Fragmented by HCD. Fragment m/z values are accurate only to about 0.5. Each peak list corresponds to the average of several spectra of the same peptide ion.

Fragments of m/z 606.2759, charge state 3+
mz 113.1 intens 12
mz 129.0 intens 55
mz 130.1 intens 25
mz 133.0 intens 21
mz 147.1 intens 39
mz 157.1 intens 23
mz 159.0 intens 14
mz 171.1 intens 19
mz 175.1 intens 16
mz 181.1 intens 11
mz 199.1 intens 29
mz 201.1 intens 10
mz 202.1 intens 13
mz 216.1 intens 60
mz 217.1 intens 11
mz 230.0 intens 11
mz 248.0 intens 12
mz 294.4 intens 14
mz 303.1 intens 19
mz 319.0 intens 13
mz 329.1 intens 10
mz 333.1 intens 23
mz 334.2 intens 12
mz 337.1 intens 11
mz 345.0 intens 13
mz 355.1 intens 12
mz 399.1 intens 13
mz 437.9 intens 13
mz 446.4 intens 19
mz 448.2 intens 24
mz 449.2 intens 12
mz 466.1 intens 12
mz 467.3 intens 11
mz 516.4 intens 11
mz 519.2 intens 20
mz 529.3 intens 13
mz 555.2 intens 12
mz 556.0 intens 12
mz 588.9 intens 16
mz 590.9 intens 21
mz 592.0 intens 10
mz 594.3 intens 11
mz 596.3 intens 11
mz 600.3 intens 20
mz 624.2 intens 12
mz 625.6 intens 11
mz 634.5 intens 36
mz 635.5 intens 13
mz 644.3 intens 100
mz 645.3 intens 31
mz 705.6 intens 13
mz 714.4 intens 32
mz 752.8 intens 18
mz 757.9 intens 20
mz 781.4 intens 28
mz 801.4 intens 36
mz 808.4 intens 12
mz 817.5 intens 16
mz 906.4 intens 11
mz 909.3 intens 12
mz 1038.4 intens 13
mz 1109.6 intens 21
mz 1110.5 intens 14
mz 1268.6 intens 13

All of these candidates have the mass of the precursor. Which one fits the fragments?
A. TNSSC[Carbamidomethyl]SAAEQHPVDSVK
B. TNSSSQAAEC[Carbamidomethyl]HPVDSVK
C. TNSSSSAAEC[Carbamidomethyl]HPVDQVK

Candidate A. The matched b and y ions number 17 for A, 11 for B and 10 for C.

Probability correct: 0.99
Annotated peaks: y1 147.1, y3 333.1, y4 448.2, y6 644.3, y7 781.4, y8 909.3, y9 1038.4, y10 1109.6, y10^2 555.2, y11^2 590.9, y12^2 634.5, y13^2 714.4, y14^2 757.9, y15^2 801.4, b2 216.1, b3 303.1, y1-H2O 129.0, y5-H2O 529.3, p-H2O^3 600.3, y6 M+1 645.3, y10 M+1 1110.5